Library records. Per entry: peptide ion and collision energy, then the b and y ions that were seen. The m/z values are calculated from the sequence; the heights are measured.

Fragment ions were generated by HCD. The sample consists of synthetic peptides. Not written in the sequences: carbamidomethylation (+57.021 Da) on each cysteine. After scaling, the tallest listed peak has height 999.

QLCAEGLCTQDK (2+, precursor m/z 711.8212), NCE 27
147.113	70	y1+
242.150	270	b2+
262.140	140	y2+
390.198	70	y3+
402.181	130	b3+
473.218	40	b4+
491.246	190	y4+
591.250	200	y10++
602.260	50	b5+
647.792	40	y11++
651.277	440	y5+
764.361	140	y6+
772.366	20	b7+
821.382	999	y7+
932.396	100	b8+
950.425	559	y8+
1021.462	609	y9+
1181.493	839	y10+
1294.577	60	y11+

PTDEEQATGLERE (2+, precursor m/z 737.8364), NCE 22
148.060	20	y1+
199.108	559	b2+
304.162	350	y2+
314.135	410	b3+
433.204	400	y3+
443.177	609	b4+
546.288	130	y4+
572.220	609	b5+
603.310	819	y5+
638.786	50	y11++
664.310	829	b12++
689.310	210	y12++
700.278	480	b6+
704.357	999	y6+
771.316	450	b7+
775.394	909	y7+
872.363	260	b8+
903.453	599	y8+
929.385	60	b9+
1032.496	360	y9+
1042.469	120	b10+
1161.538	210	y10+
1171.511	80	b11+
1276.565	549	y11+
1377.613	210	y12+

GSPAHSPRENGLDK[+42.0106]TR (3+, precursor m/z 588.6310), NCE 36
145.061	70	b2+
175.119	80	y1+
242.114	20	b3+
313.151	10	b4+
395.701	10	b8++
446.272	210	y3+
561.299	110	y4+
614.326	509	y10++
657.842	999	y11++
726.371	969	y12++
731.405	40	y6+
744.863	10	b14++
761.890	779	y13++
810.416	480	y14++
845.448	40	y7+
974.490	20	y8+

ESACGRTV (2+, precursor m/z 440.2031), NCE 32
118.086	20	y1+
217.082	50	b2+
219.134	50	y2+
296.647	240	y5++
332.166	50	y6++
375.235	60	y3+
432.257	999	y4+
592.287	759	y5+
663.324	460	y6+
750.356	130	y7+

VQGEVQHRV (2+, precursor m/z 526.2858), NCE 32
228.134	190	b2+
274.187	50	y2+
411.246	120	y3+
412.722	70	y7++
414.198	60	b4+
467.746	240	b8++
476.752	170	y8++
539.305	140	y4+
638.373	130	y5+
824.437	999	y7+
952.496	60	y8+

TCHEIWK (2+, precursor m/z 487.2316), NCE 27
147.113	360	y1+
262.086	350	b2+
333.192	320	y2+
356.692	370	y5++
399.145	130	b3+
414.179	30	b6++
436.708	519	y6++
446.276	160	y3+
528.187	320	b4+
575.319	240	y4+
641.271	430	b5+
712.378	999	y5+
827.350	160	b6+
872.408	90	y6+

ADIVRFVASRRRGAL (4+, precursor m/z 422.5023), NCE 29
132.102	30	y1+
187.071	50	b2+
430.262	30	y11+++
443.770	30	y8++
463.285	260	y12+++
500.979	549	y13+++
519.302	10	b14+++
539.322	999	y14+++
558.320	10	b10++
566.839	20	y10++

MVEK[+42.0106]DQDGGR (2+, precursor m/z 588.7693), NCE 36
175.119	100	y1+
231.116	290	b2+
232.140	30	y2+
289.162	639	y3+
360.159	40	b3+
404.189	170	y4+
409.194	50	y7++
532.247	420	y5+
647.274	599	y6+
817.380	529	y7+
946.422	999	y8+
1045.491	140	y9+

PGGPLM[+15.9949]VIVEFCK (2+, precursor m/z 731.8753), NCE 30
147.113	370	y1+
155.081	310	b2+
212.103	380	b3+
307.143	999	y2+
309.156	140	b4+
422.240	350	b5+
454.212	759	y3+
569.275	330	b6+
583.254	779	y4+
626.327	599	y10++
654.838	509	y11++
668.344	529	b7+
682.323	829	y5+
781.428	509	b8+
795.407	959	y6+
880.496	360	b9+
894.475	899	y7+
1009.539	470	b10+
1041.511	470	y8+
1154.595	140	y9+
1156.607	230	b11+
1251.648	120	y10+
1308.669	130	y11+
1316.638	70	b12+
1365.691	220	y12+

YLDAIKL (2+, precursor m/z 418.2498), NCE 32
132.102	130	y1+
260.197	999	y2+
277.155	160	b2+
373.281	120	y3+
392.182	150	b3+
444.318	130	y4+
463.219	40	b4+
559.345	519	y5+
672.429	210	y6+